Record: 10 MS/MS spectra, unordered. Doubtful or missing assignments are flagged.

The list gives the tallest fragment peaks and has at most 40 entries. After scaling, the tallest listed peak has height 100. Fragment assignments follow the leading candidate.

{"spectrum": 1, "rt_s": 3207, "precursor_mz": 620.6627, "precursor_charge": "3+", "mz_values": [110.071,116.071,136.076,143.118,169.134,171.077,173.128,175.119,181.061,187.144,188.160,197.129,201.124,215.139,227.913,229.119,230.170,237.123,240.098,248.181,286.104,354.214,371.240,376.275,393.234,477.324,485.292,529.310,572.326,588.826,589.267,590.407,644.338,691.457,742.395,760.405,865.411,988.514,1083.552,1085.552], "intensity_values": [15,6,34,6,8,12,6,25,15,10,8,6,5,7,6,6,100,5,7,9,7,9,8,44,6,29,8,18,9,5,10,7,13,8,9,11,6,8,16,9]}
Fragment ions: {"175.12": "y_1 +R", "371.24": "y_3 +PV", "529.31": "y_5 +GT", "644.34": "y_6 +D", "485.29": "b_3 +[+229.1629]-GPT", "572.33": "b_4 +S", "760.41": "b_6 +TS", "988.51": "b_8 +ID", "354.21": "y_3-NH3", "742.40": "b_6-H2O", "230.17": "cleaved tag"}
Match: [+229.1629]-GPTSTSIDNIDGTPVR isolated at M+1 - very high, 99%

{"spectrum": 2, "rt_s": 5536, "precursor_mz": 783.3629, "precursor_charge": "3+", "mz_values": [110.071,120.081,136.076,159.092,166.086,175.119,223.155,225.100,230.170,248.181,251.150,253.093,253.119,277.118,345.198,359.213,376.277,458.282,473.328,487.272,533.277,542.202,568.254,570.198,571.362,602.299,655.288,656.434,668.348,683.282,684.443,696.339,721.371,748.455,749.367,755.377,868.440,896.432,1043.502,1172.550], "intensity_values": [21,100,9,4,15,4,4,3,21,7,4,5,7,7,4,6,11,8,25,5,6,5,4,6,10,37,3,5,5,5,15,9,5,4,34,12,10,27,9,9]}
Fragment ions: {"166.09": "y_1 +F", "253.12": "y_2 +S", "359.21": "b_1 +[+229.1629]-E", "487.27": "b_2 +Q", "602.30": "b_3 +D", "749.37": "b_4 +F", "896.43": "b_5 +F", "1043.50": "b_6 +F", "1172.55": "b_7 +E", "721.37": "a_4", "868.44": "a_5", "223.16": "int. HL-CO", "225.10": "int. DH-CO", "251.15": "int. HL", "253.09": "int. DH", "277.12": "int. FE", "110.07": "Imm-H", "120.08": "Imm-F", "230.17": "cleaved tag"}
Match: [+229.1629]-EQDFFFELDAMDHLQSF - very high, 99%
Precursor mass error: -0.1 ppm

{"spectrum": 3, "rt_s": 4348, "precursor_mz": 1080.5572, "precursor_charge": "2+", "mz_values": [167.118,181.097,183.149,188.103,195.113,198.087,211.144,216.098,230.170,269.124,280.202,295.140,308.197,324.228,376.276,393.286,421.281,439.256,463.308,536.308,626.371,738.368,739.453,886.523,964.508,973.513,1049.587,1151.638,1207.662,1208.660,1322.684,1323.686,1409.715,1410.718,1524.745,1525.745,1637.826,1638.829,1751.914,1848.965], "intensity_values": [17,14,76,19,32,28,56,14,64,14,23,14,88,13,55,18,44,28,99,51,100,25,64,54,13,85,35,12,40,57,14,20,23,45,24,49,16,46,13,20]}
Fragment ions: {"376.28": "y_1 +K[+229.1629]", "463.31": "y_2 +S", "626.37": "y_3 +Y", "739.45": "y_4 +L", "886.52": "y_5 +F", "1049.59": "y_6 +Y", "1207.66": "y_8 +GT", "1322.68": "y_9 +D", "1409.72": "y_10 +S", "1524.75": "y_11 +D", "1637.83": "y_12 +L", "216.10": "b_2 +NT", "198.09": "b_2-H2O", "295.14": "b_3-H2O", "188.10": "a_2", "167.12": "int. PP-CO", "183.15": "int. PI-CO", "195.11": "int. PP", "211.14": "int. PI", "308.20": "int. PPI", "324.23": "int. PIL", "421.28": "int. PPIL", "439.26": "int. PILD", "536.31": "int. PPILD", "230.17": "cleaved tag", "1208.66": "y_8 13C", "1323.69": "y_9 13C"}
Match: NTPPILDSDGTYFLYSK[+229.1629] - very high, 99%
Precursor mass error: +0.4 ppm

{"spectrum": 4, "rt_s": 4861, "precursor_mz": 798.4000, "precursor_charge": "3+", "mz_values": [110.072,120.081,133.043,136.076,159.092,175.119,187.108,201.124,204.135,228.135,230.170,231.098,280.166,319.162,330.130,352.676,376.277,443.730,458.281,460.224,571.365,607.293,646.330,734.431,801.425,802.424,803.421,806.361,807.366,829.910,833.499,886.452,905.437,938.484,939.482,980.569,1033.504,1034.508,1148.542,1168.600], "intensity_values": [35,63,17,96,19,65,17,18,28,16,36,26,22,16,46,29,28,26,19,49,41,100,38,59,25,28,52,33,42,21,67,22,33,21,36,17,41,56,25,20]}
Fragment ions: {"175.12": "y_1 +R", "646.33": "y_5", "806.36": "y_6 +C[+57.0215]", "905.44": "y_7 +V", "460.22": "b_2 +[+229.1629]-DD", "607.29": "b_3 +F", "803.42": "b_5 +PV", "1033.50": "b_7 +TE", "886.45": "b_6-H2O", "120.08": "Imm-F", "133.04": "Imm-C(cam)", "159.09": "Imm-W", "230.17": "cleaved tag", "807.37": "y_6 13C", "1034.51": "b_7 13C"}
Match: [+229.1629]-DDFPVTEVLNQVC[+57.0215]PSTWR isolated at M+1 - high, 90%

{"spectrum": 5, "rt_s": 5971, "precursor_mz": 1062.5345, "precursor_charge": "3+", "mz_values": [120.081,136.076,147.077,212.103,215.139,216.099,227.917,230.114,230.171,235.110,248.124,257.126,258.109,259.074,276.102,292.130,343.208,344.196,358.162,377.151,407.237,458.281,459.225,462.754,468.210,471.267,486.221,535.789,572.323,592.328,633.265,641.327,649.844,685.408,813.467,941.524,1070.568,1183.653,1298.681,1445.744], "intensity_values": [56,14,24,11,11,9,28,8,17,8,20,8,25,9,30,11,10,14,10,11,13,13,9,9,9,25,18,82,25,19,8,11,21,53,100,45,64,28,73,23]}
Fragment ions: {"147.08": "y_1 +Q", "248.12": "y_2 +T", "458.28": "b_2 +[+229.1629]-LD", "572.32": "b_3 +N", "685.41": "b_4 +L", "813.47": "b_5 +Q", "941.52": "b_6 +Q", "1070.57": "b_7 +E", "1183.65": "b_8 +I", "1298.68": "b_9 +D", "1445.74": "b_10 +F", "230.11": "y_2-H2O", "633.27": "y_5-H2O", "215.14": "int. LT", "216.10": "int. SQ", "257.13": "int. QQ", "258.11": "int. QE", "276.10": "int. QM[+15.9949]", "292.13": "int. YQ", "358.16": "int. EID", "377.15": "int. M[+15.9949]QT", "486.22": "int. QEID", "120.08": "Imm-F", "136.08": "Imm-Y", "230.17": "cleaved tag"}
Match: [+229.1629]-LDNLQQEIDFLTALYQAELSQM[+15.9949]QTQ - high, 90%
Precursor mass error: +0.5 ppm

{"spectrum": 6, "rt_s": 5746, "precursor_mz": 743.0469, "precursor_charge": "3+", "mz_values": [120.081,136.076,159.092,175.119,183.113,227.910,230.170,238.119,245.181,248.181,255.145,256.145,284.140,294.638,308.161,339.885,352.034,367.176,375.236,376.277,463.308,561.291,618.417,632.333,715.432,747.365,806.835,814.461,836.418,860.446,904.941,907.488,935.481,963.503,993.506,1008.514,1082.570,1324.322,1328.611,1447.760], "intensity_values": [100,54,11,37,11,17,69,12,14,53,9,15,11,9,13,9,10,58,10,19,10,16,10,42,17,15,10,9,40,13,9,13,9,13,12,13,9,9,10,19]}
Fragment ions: {"175.12": "y_1 +R", "375.24": "y_3 +LS", "747.37": "y_6 +DQE", "860.45": "y_7 +I", "561.29": "b_3 +[+229.1629]-MAE", "632.33": "b_4 +A", "836.42": "b_6 +FG", "935.48": "b_7 +V", "308.16": "y_5-NH3++", "907.49": "a_7", "120.08": "Imm-F", "230.17": "cleaved tag"}
Match: [+229.1629]-MAEAFGVGVEFIDQELSR - high, 90%
Precursor mass error: -0.2 ppm

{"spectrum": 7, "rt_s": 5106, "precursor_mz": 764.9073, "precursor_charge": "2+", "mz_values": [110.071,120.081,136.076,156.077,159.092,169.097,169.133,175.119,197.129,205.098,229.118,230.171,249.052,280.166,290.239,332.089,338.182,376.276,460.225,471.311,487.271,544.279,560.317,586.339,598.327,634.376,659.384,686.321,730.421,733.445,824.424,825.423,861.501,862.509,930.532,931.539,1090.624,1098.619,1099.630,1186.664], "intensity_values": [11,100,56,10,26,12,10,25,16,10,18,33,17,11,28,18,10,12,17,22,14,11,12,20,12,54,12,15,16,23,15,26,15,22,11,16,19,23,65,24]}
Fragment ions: {"471.31": "b_2 +[+229.1629]-QL", "634.38": "b_3 +Y", "733.45": "b_4 +V", "861.50": "b_5 +Q", "120.08": "Imm-F", "136.08": "Imm-Y", "230.17": "cleaved tag", "862.51": "b_5 13C"}
Match: [+229.1629]-QLYVQIDFAAM isolated at M+1 - very low, 25%

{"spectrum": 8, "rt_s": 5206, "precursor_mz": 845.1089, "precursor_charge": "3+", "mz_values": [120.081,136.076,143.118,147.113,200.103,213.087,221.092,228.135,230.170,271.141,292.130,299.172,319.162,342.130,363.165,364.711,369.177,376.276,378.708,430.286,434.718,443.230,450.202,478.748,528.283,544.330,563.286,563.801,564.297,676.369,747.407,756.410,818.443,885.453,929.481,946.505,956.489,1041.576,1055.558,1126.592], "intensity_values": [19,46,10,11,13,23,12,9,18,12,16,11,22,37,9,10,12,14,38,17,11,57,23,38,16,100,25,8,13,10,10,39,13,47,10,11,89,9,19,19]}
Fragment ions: {"756.41": "b_5", "885.45": "b_6 +E", "956.49": "b_7 +A", "1055.56": "b_8 +V", "230.17": "cleaved tag"}
Match: [+229.1629]-INPSDEAVSTEVRLM[+15.9949]ITDAAR - low, 60%

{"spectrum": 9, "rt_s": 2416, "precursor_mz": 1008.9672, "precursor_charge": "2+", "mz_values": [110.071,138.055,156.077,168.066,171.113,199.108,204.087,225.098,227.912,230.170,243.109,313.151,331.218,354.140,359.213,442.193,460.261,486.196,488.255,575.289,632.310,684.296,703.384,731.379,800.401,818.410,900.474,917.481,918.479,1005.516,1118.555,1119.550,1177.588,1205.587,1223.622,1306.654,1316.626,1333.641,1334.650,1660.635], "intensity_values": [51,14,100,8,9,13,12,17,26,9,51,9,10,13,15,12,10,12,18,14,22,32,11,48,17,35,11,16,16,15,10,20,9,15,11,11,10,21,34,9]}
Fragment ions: {"156.08": "y_1 +H", "243.11": "y_2 +S", "486.20": "y_4 +NE", "684.30": "y_6 +PT", "359.21": "b_1 +[+229.1629]-E", "488.26": "b_2 +E", "575.29": "b_3 +S", "632.31": "b_4 +G", "731.38": "b_5 +V", "818.41": "b_6 +S", "917.48": "b_7 +V", "1118.56": "b_9 +SN", "1205.59": "b_10 +S", "1333.64": "b_11 +Q", "225.10": "y_2-H2O", "354.14": "y_3-H2O", "800.40": "b_6-H2O", "1316.63": "b_11-NH3", "331.22": "a_1", "460.26": "a_2", "703.38": "a_5", "1177.59": "a_10", "171.11": "int. PT-CO", "199.11": "int. PT", "313.15": "int. SQP", "442.19": "int. PTNE", "110.07": "Imm-H", "230.17": "cleaved tag", "918.48": "b_7 13C", "1334.65": "b_11 13C"}
Match: [+229.1629]-EESGVSVSNSQPTNESH - very high, 99%
Precursor mass error: -1.8 ppm

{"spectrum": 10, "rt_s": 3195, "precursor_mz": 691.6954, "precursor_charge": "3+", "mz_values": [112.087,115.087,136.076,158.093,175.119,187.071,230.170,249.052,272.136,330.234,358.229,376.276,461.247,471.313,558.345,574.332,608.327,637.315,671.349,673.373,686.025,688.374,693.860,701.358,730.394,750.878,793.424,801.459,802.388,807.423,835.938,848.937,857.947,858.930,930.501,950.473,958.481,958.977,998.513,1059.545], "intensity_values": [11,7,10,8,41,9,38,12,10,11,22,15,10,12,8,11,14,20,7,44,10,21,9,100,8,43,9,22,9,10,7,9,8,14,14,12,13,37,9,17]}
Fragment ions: {"175.12": "y_1 +R", "358.23": "b_1 +[+229.1629]-Q", "471.31": "b_2 +L", "671.35": "b_10++", "158.09": "y_1-NH3", "998.51": "y_8-NH3", "330.23": "a_1", "112.09": "Imm-R-NH3", "230.17": "cleaved tag"}
Match: [+229.1629]-QLAEEDAARQRAEAER isolated at M+1 - moderate, 80%

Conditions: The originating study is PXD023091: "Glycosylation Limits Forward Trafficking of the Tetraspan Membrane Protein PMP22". Source organism: Homo sapiens. HEK293 cells transfected with myc-PMP22 variants; anti-myc co-IP from CHAPS lysates, chloroform/methanol precipitation, trypsin digestion, TMT 6-plex labelling; MudPIT LC-MS/MS on Q Exactive HF or Exploris 480, DDA HCD. Sample conditions: strain: HEK293; material: cell lysate; treatment: anti-myc co-immunoprecipitation (PMP22 bait); extract: anti-myc immunoprecipitate; method: TMT 6-plex, MudPIT LC-MS/MS. Digestion protease: trypsin. Fragmentation | HCD.